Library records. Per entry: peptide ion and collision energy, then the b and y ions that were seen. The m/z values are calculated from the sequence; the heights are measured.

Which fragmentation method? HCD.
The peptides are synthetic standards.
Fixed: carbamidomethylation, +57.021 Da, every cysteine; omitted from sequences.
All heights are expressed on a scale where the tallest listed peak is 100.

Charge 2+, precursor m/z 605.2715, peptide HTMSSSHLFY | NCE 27
182.081/7 y1
239.114/18 b2
329.150/24 y2
384.658/100 b7++
441.200/82 b8++
442.234/2 y3
457.186/1 b4
514.735/35 b9++
579.293/3 y4
631.250/12 b6
753.357/2 y6
768.309/22 b7
840.389/4 y7
881.393/16 b8
971.429/14 y8
1028.462/2 b9
1072.477/12 y9

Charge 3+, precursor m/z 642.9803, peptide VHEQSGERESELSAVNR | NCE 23
237.135/39 b2
366.177/9 b3
459.267/3 y4
494.236/3 b4
526.741/2 b9++
546.299/7 y5
570.257/1 b10++
580.805/1 y10++
634.779/9 b11++
659.383/4 y6
673.837/5 y12++
691.321/9 b12++
717.353/11 y13++
734.837/3 b13++
770.355/3 b14++
781.382/26 y14++
788.426/1 y7
819.890/3 b15++
845.903/100 y15++

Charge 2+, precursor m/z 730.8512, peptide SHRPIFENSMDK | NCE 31
147.113/85 y1
225.098/44 b2
262.140/100 y2
369.706/8 b6++
381.199/81 b3
393.180/35 y3
434.227/23 b7++
480.212/33 y4
491.249/61 b8++
534.765/57 b9++
591.336/31 b5
594.255/34 y5
600.285/8 b10++
618.806/16 y10++
657.798/36 b11++
687.335/18 y11++
723.298/16 y6
738.405/35 b6
867.447/63 b7
870.366/31 y7
981.490/49 b8
1068.522/41 b9
1080.503/69 y9
1199.563/59 b10
1236.604/16 y10
1314.590/90 b11

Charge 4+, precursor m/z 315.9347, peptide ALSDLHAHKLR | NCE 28
175.119/22 y1
185.128/8 b2
208.653/2 y3++
254.489/5 y6+++
277.182/12 y4++
288.203/23 y2
292.184/10 y7+++
312.701/14 y5++
330.526/5 y8+++
359.537/14 y9+++
381.230/100 y6++
416.298/29 y3
437.772/56 y7++
495.286/45 y8++
500.271/4 b5
538.802/63 y9++
543.806/4 b10++
553.357/51 y4
624.394/74 y5
761.453/14 y6
874.537/1 y7

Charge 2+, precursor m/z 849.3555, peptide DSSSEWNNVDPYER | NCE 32
175.119/11 y1
203.066/6 b2
290.098/1 b3
304.162/4 y2
467.225/2 y3
506.173/3 b5
564.278/100 y4
679.305/22 y5
692.252/2 b6
778.373/7 y6
806.295/1 b7
892.416/11 y7
1006.459/19 y8
1192.538/13 y9
1321.581/2 y10

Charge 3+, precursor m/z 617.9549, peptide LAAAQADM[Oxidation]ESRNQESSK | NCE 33
147.113/7 y1
185.128/77 b2
234.145/12 y2
256.166/35 b3
321.177/21 y3
327.203/6 b4
450.219/5 y4
468.231/5 y8++
532.752/2 y9++
606.270/16 y10++
663.783/21 y11++
692.321/3 y6
699.302/62 y12++
763.331/45 y13++
798.850/61 y14++
834.368/100 y15++
869.887/47 y16++
935.454/6 y8
1064.497/3 y9
1211.532/4 y10
1326.559/4 y11
1397.596/3 y12

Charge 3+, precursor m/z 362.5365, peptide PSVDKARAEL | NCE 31
132.102/29 y1
185.092/29 b2
284.160/5 b3
344.211/16 y6++
377.714/6 b7++
399.187/12 b4
401.725/16 y7++
451.259/7 y8++
477.754/6 b9++
488.283/23 y4
494.775/12 y9++
559.320/76 y5
687.415/41 y6
802.442/100 y7

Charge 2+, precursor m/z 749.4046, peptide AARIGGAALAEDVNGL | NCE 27
132.102/7 y1
143.081/2 b2
189.123/18 y2
299.183/12 b3
303.166/47 y3
334.696/4 b8++
391.238/24 b9++
402.235/4 y4
412.267/7 b4
426.756/26 b10++
469.288/6 b5
491.277/17 b11++
517.262/5 y5
526.310/5 b6
548.791/70 b12++
597.347/19 b7
598.325/16 b13++
655.347/9 b14++
668.384/45 b8
683.857/54 b15++
717.341/9 y7
781.468/92 b9
830.425/3 y8
852.505/57 b10
901.463/2 y9
981.548/44 b11
1096.575/100 b12
1195.643/66 b13
1309.686/7 b14
1366.707/4 b15